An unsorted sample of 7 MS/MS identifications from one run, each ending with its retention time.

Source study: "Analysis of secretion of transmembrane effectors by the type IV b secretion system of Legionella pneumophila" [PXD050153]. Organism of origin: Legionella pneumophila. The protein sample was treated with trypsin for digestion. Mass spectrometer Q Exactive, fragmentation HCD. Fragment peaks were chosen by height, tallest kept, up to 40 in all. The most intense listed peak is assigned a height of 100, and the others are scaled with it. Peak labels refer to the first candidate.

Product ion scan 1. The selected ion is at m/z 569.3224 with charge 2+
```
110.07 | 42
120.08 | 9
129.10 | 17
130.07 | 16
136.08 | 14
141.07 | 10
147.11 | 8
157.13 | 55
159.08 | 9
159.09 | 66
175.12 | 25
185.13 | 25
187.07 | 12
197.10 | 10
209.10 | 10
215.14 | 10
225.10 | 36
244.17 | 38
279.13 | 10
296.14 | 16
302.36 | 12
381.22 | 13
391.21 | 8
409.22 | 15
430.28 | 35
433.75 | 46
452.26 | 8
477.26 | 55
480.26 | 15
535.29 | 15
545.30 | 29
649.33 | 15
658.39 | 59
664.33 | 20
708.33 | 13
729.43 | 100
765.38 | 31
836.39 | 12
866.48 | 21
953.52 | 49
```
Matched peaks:
* 175.12 = y1 +R
* 430.28 = y4 +ALA
* 545.30 = y5 +D
* 658.39 = y6 +L
* 729.43 = y7 +A
* 866.48 = y8 +H
* 433.75 = y8^2+
* 953.52 = y9 +S
* 477.26 = y9^2+
* 185.13 = b2 +AI
* 409.22 = b4 +SH
* 480.26 = b5 +A
* 391.21 = b4-H2O
* 157.13 = a2
* 244.17 = a3
* 381.22 = a4
* 452.26 = a5
* 159.08 = int. DA-CO
* 187.07 = int. DA
* 197.10 = int. SH-CO
* 209.10 = int. HA
* 225.10 = int. SH
* 296.14 = int. SHA
* 110.07 = immonium H
Call: AISHALDALAR (confident)
Elution time: 22.1 minutes

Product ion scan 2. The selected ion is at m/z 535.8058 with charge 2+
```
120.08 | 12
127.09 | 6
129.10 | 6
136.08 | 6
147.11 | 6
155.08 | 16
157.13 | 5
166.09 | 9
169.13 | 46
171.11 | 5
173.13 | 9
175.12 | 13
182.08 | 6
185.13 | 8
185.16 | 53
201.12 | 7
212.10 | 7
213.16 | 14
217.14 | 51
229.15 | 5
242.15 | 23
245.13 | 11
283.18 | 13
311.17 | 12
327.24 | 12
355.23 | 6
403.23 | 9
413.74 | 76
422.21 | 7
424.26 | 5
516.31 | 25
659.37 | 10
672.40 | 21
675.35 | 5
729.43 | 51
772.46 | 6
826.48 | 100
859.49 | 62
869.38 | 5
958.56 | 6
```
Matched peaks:
* 175.12 = y1 +R
* 403.23 = y3 +VE
* 516.31 = y4 +L
* 672.40 = y6 +GV
* 729.43 = y7 +G
* 826.48 = y8 +P
* 413.74 = y8^2+
* 245.13 = b2 +IM
* 217.14 = a2
* 127.09 = int. PG-CO
* 155.08 = int. PG
* 212.10 = int. PGG
* 311.17 = int. PGGV
* 424.26 = int. PGGVL
Call: IMPGGVLVER (confident)
Another precursor seems to contribute: LVSLNEGIVK/2 at m/z 536.32, with y1 147.11, b2 213.16, y6 659.37, y7 772.46, y8 859.49, y9 958.56
Elution time: 26.8 minutes

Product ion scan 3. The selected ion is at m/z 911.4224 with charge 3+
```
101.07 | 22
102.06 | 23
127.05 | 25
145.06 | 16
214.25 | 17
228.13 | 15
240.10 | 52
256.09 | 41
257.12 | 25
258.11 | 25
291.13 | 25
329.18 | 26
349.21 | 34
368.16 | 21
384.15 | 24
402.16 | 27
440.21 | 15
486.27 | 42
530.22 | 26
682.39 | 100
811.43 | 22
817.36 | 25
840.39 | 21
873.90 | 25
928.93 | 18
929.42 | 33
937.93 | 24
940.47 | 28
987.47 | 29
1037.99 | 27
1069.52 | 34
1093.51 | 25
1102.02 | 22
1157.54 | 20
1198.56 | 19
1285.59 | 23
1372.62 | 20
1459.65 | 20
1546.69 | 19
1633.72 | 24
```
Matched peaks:
* 349.21 = y3 +TTK
* 486.27 = y4 +H
* 682.39 = y6 +PV
* 811.43 = y7 +E
* 940.47 = y8 +E
* 1069.52 = y9 +E
* 1198.56 = y10 +E
* 1285.59 = y11 +S
* 1372.62 = y12 +S
* 1459.65 = y13 +S
* 1546.69 = y14 +S
* 1633.72 = y15 +S
* 817.36 = y15^2+
* 873.90 = y16^2+ +L
* 937.93 = y17^2+ +Q
* 987.47 = y18^2+ +V
* 1037.99 = y19^2+ +T
* 1102.02 = y20^2+ +Q
* 145.06 = b2 +GS
* 402.16 = b4 +EQ
* 530.22 = b5 +Q
* 928.93 = y17-H2O^2+
* 929.42 = y17-NH3^2+
* 1093.51 = y20-NH3^2+
* 1157.54 = y21-NH3^2+
* 127.05 = b2-H2O
* 256.09 = b3-H2O
* 384.15 = b4-H2O
* 840.39 = b8-H2O
* 228.13 = int. VQ
* 240.10 = int. EQ-H2O
* 257.12 = int. QQ
* 258.11 = int. EQ
* 329.18 = int. QTV
* 101.07 = immonium Q
* 102.06 = immonium E
Call: GSEQQQTVQLSSSSSEEEEPVHTTK (confident)
Elution time: 15.9 minutes

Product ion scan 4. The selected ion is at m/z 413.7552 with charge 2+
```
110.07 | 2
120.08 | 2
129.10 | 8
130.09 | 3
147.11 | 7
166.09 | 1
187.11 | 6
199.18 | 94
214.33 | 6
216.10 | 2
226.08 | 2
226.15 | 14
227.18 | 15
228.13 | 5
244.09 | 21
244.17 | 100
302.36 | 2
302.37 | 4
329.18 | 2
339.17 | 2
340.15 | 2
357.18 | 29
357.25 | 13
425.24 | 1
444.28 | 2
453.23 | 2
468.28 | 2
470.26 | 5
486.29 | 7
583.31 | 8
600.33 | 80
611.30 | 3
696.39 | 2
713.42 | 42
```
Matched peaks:
* 147.11 = y1 +K
* 244.17 = y2 +P
* 357.25 = y3 +L
* 486.29 = y4 +E
* 600.33 = y5 +N
* 713.42 = y6 +I
* 227.18 = b2 +II
* 470.26 = b4 +NE
* 129.10 = y1-H2O
* 130.09 = y1-NH3
* 226.15 = y2-H2O
* 468.28 = y4-H2O
* 583.31 = y5-NH3
* 696.39 = y6-NH3
* 453.23 = b4-NH3
* 199.18 = a2
* 216.10 = int. NE-CO
* 226.08 = int. NE-H2O
* 228.13 = int. IN
* 244.09 = int. NE
* 339.17 = int. INE-H2O
* 357.18 = int. INE
Call: IINELPK (confident)
Elution time: 18.2 minutes

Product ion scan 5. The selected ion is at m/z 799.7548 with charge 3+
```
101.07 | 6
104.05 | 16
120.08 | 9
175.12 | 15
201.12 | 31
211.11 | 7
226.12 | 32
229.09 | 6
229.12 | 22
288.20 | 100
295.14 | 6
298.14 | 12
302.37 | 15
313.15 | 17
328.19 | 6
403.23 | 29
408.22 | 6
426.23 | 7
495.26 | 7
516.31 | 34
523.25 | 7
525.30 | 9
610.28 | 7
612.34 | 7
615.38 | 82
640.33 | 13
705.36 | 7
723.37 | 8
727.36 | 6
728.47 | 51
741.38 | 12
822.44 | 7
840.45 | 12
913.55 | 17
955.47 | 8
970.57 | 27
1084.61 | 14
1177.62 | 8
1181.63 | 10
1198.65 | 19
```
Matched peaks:
* 175.12 = y1 +R
* 288.20 = y2 +I
* 403.23 = y3 +D
* 516.31 = y4 +I
* 615.38 = y5 +V
* 728.47 = y6 +I
* 913.55 = y8 +NA
* 970.57 = y9 +G
* 1084.61 = y10 +N
* 1198.65 = y11 +N
* 229.12 = b2 +EV
* 741.38 = b7
* 840.45 = b8 +V
* 955.47 = b9 +D
* 1181.63 = y11-NH3
* 211.11 = b2-H2O
* 298.14 = b3-H2O
* 523.25 = b5-H2O
* 610.28 = b6-H2O
* 723.37 = b7-H2O
* 822.44 = b8-H2O
* 201.12 = a2
* 226.12 = int. PQ
* 229.09 = int. NN
* 295.14 = int. SPQ-H2O
* 313.15 = int. SPQ
* 328.19 = int. LVD
* 426.23 = int. PQSL
* 525.30 = int. PQSLV
* 640.33 = int. PQSLVD
* 101.07 = immonium Q
* 104.05 = immonium M
Call: EVSPQSLVDLMNNGNAIVIDIR (confident)
Elution time: 50.1 minutes

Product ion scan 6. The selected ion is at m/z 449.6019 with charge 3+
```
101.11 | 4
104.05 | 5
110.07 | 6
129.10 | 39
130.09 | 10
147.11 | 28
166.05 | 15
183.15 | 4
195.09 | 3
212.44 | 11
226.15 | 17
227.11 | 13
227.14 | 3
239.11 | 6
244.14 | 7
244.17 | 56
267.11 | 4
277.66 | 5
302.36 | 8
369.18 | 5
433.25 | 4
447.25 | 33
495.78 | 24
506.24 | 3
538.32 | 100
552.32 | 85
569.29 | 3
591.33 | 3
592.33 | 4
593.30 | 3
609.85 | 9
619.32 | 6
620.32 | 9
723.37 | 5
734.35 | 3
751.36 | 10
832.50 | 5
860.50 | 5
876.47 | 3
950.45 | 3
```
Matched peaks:
* 147.11 = y1 +K
* 244.17 = y2 +P
* 244.14 = b2 +SR
* 277.66 = b5^2+ +PGR
* 447.25 = b8^2+ +PIE
* 495.78 = b9^2+ +P
* 552.32 = b10^2+ +I
* 129.10 = y1-H2O
* 130.09 = y1-NH3
* 226.15 = y2-H2O
* 227.14 = y2-NH3
* 227.11 = b2-NH3
* 876.47 = b8-NH3
* 592.33 = b11-NH3^2+
* 101.11 = immonium K
Call: SRPGRPIEPIPK (confident)
Elution time: 11.7 minutes

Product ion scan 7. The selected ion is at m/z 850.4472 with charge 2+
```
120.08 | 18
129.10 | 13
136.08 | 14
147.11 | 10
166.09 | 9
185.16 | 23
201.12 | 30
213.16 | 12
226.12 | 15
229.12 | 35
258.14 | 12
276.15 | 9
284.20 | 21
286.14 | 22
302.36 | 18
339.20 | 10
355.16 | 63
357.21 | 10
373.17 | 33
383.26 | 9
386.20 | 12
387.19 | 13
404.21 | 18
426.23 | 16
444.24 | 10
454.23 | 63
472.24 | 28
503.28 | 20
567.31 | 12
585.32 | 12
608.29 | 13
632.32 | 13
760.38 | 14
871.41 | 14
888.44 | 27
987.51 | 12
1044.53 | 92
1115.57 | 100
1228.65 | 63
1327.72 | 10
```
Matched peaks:
* 147.11 = y1 +K
* 276.15 = y2 +E
* 404.21 = y3 +Q
* 503.28 = y4 +V
* 632.32 = y5 +E
* 760.38 = y6 +Q
* 888.44 = y7 +Q
* 987.51 = y8 +V
* 1044.53 = y9 +G
* 1115.57 = y10 +A
* 1228.65 = y11 +I
* 1327.72 = y12 +V
* 229.12 = b2 +DL
* 286.14 = b3 +G
* 373.17 = b4 +S
* 472.24 = b5 +V
* 585.32 = b6 +I
* 129.10 = y1-H2O
* 386.20 = y3-H2O
* 387.19 = y3-NH3
* 871.41 = y7-NH3
* 355.16 = b4-H2O
* 454.23 = b5-H2O
* 567.31 = b6-H2O
* 201.12 = a2
* 258.14 = a3
* 444.24 = a5
* 185.16 = int. VI-CO
* 213.16 = int. VI
* 284.20 = int. VIA
* 357.21 = int. LGSV
Call: DLGSVIAGVQQEVQEK (confident)
Elution time: 44.6 minutes